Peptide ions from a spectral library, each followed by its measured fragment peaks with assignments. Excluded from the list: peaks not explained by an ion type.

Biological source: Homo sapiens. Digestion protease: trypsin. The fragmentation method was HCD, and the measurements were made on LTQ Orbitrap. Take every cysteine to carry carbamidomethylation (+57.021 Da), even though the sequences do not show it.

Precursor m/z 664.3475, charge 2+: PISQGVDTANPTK
-----
129.102   6 [y1-18]
130.087   4 [y1-17]
147.113   7 [y1]
171.113   3 [int(PT-28)]
173.129   3 [int(IS-28)]
183.149   100 [a2]
199.108   3 [int(PT)]
201.124   4 [int(IS)]
211.145   27 [b2]
216.098   6 [int(SQ)]
248.161   4 [y2]
273.120   3 [int(SQG)]
280.166   3 [b3-18]
298.177   11 [b3]
327.205   3 [y3-18]
345.214   24 [y3]
442.232   4 [y4-17]
459.258   9 [y4]
483.257   2 [b5]
530.296   5 [y5]
582.329   2 [b6]
631.342   10 [y6]
697.352   2 [b7]
746.369   13 [y7]
845.438   5 [y8]
902.460   25 [y9]
983.481   3 [b10]
1013.494   7 [y10-17]
1030.519   5 [y10]
1099.540   4 [y11-18]
1100.531   5 [y11-17]
1117.550   49 [y11]
1230.635   7 [y12]
-----
Certainty: very high

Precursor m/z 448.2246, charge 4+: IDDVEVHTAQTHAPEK
-----
129.102   100 [y1-18]
130.087   39 [y1-17]
147.113   57 [y1]
187.108   40 [y3^2+]
201.123   31 [a2]
229.119   16 [b2]
373.208   41 [y3]
444.242   21 [y4]
551.278   12 [y10-18^2+]
560.279   29 [y10^2+]
665.329   15 [y6-17]
674.339   25 [y12^2+]
682.352   11 [y6]
982.488   17 [y9]
-----
Certainty: very high

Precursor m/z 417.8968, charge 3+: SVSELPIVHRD
-----
159.113   100 [a2]
183.149   16 [int(LP-28)]
187.109   11 [b2]
189.088   18 [int(SE-28)]
211.144   10 [int(LP)]
217.082   40 [int(SE)]
290.147   3 [y2]
330.167   4 [int(SEL)]
368.709   22 [y6^2+]
410.179   2 [y3-17]
425.253   3 [y7^2+]
427.209   10 [y3]
498.263   3 [b5-18]
526.276   24 [y4]
603.374   2 [int(PIVHR)]
639.358   10 [y5]
719.384   3 [y6-17]
736.411   47 [y6]
849.496   4 [y7]
-----
Certainty: very high